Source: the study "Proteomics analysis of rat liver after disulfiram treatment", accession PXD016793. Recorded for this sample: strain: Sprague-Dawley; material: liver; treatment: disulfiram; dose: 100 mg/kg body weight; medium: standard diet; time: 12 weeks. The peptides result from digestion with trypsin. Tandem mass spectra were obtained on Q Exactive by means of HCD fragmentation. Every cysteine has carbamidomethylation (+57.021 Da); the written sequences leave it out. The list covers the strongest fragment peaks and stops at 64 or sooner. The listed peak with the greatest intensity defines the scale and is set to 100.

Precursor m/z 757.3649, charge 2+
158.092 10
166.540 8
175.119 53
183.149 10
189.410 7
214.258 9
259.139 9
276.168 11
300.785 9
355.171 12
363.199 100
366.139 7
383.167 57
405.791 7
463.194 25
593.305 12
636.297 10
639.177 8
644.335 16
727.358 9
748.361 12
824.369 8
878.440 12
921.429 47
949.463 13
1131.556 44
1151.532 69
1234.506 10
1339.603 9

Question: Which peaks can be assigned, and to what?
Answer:
m/z 175.119: y1 +R
m/z 276.168: y2 +T
m/z 363.199: y3 +S
m/z 636.297: y6 +ASD
m/z 824.369: y8 +ST
m/z 921.429: y9 +P
m/z 1131.556: y11 +PL
m/z 644.335: y12 2+ +R
m/z 383.167: b3 +(-17.03)-QDR
m/z 593.305: b5 +PL
m/z 878.440: b8 +PST
m/z 949.463: b9 +A
m/z 1151.532: b11 +SD
m/z 1339.603: b13 +ST
m/z 158.092: y1-NH3
m/z 259.139: y2-NH3
m/z 366.139: b3-NH3
m/z 463.194: b4-NH3
m/z 355.171: a3
m/z 748.361: p-H2O 2+

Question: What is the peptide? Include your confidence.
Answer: (-17.03)-QDRPLPSTASDSTR, probability 99%

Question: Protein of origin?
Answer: Sterol O-acyltransferase 2 (Soat2, Q7TQM4), residues 76 to 89; the same sequence is also encoded elsewhere (other genes: 1).